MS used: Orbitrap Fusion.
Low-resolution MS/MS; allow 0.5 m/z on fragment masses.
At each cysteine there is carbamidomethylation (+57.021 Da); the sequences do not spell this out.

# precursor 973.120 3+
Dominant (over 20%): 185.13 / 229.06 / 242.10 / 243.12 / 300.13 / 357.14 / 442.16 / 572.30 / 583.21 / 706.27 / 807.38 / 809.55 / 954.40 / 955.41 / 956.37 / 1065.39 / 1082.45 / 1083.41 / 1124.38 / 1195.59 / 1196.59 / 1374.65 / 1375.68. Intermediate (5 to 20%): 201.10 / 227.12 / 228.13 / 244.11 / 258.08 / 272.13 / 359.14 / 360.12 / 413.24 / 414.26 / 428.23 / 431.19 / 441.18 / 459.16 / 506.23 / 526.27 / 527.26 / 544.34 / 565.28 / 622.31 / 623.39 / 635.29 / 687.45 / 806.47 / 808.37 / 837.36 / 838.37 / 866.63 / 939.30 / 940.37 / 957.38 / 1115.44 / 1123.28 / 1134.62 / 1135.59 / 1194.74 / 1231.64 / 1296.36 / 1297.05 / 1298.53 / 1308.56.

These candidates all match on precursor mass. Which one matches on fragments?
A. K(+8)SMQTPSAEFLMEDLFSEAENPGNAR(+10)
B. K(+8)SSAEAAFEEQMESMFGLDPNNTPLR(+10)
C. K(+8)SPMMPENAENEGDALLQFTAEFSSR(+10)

C fits best. Matches among the b and y ions: 5 for A, 2 for B and 15 for C.

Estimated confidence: 0.99
Peak annotations: 185.13 = y1 +R(+10), 272.13 = y2 +S, 359.14 = y3 +S, 506.23 = y4 +F, 635.29 = y5 +E, 706.27 = y6 +A, 807.38 = y7 +T, 954.40 = y8 +F, 1082.45 = y9 +Q, 1195.59 = y10 +L, 1308.56 = y11 +L, 583.21 = b5, 565.28 = b5-H2O, 808.37 = y7 isotope, 955.41 = y8 isotope, 1083.41 = y9 isotope, 1196.59 = y10 isotope